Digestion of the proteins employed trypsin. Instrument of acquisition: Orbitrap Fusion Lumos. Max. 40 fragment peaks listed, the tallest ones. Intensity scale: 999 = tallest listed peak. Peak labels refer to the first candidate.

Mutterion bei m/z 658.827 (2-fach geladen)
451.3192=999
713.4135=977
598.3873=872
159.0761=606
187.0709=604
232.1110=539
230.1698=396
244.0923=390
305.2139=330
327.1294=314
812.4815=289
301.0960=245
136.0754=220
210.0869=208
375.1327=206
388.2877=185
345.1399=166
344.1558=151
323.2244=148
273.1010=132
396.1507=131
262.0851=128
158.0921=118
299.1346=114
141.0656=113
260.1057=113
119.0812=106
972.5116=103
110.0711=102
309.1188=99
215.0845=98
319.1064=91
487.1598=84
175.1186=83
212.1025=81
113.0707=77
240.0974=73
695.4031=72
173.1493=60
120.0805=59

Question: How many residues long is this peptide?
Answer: The peptide is 9 residues long.

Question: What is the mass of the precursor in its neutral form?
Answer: With 1.00728 as the proton mass, (m/z − 1.00728) × 2 = 1315.639 Da.

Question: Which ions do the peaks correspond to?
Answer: y1+ +K(+304.21) at 451.32 | y2+ +F at 598.39 | y3+ +D at 713.41 | y4+ +V at 812.48 | y5+ +C(+57.02) at 972.51 | b2+ +DA at 187.07 | b3+ +G at 244.09 | b4+ +T at 345.14 | y3-H2O+ at 695.40 | b4-H2O+ at 327.13 | b5-H2O+ at 487.16 | a2+ at 159.08 | internal C(+57.02)V-CO at 232.11 | internal C(+57.02)V at 260.11 | internal TC(+57.02) at 262.09 | internal GTC(+57.02)-H2O at 301.10 | internal GTC(+57.02) at 319.11 | internal C(+57.02)VD at 375.13 | imm(F) at 120.08 | cleaved tag at 305.21

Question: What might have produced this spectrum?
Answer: DAGTC(+57.02)VDFK(+304.21)
Confidence: confident
Alternative assignments: -

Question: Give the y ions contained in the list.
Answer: y1, y2, y3, y4 and y5.

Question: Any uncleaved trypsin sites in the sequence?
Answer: Count: 0.

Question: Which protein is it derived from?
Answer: Collagen alpha-3(VI) chain (Col6a3, E9PWQ3), residues 3233 to 3241.